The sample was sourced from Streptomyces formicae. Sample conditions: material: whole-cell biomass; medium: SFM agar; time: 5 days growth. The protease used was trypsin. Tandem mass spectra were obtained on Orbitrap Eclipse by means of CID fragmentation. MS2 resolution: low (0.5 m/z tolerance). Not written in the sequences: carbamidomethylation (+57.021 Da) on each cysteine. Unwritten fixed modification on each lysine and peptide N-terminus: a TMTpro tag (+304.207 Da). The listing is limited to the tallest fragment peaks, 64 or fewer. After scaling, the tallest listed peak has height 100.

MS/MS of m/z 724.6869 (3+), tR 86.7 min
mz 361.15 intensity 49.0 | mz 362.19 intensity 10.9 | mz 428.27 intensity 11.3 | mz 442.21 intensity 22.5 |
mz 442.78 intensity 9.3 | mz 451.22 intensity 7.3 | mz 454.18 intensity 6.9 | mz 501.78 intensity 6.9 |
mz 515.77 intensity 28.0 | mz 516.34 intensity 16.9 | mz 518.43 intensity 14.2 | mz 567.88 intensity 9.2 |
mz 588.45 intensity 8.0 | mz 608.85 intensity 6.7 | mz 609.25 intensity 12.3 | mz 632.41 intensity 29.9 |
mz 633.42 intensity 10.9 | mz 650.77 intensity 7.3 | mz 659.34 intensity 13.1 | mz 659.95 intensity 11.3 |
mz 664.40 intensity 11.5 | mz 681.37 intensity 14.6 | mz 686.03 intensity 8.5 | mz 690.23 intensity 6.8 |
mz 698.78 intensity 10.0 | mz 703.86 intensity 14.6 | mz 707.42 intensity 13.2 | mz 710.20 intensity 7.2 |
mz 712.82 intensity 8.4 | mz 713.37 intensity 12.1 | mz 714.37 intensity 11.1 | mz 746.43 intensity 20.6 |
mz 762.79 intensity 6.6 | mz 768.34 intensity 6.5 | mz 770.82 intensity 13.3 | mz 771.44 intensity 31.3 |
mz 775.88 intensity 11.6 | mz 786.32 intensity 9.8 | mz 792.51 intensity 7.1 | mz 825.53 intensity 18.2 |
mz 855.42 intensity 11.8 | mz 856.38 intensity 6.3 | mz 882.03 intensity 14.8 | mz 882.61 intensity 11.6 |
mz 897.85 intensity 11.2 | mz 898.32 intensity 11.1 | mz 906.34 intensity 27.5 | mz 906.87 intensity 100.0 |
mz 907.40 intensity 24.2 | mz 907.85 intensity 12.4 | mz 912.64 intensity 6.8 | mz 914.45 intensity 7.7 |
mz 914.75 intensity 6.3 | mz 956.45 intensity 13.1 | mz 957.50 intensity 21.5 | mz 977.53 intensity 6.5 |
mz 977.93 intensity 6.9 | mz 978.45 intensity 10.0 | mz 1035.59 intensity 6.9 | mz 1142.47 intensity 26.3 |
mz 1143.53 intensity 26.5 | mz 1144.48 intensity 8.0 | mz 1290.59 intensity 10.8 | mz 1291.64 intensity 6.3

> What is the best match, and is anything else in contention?
LVDNHFWTSYEDWR
How sure: 0.99

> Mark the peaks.
361.15 = y(2), 362.19 = y(2) 13C, 428.27 = y(6)²⁺, 442.21 = b(5)²⁺, 515.77 = b(6)²⁺, 608.85 = b(7)²⁺, 632.41 = b(3), 633.42 = b(3) 13C, 659.34 = b(8)²⁺, 746.43 = b(4), 768.34 = y(5), 770.82 = y(11)²⁺, 855.42 = y(6), 856.38 = y(6) 13C, 906.87 = b(12)²⁺, 956.45 = y(7), 1142.47 = y(8)

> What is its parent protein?
Peptidase C39-like domain-containing protein (KY5_1182c, A0A291Q361), residues 39 to 52.

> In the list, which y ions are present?
y2, y5, y6, y7, y8 and y11.

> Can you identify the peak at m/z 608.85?
m/z 608.85 is labelled b(7)²⁺, which refers to the first 7 residues (LVDNHFW), charge 2+.

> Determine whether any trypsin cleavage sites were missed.
No site was missed.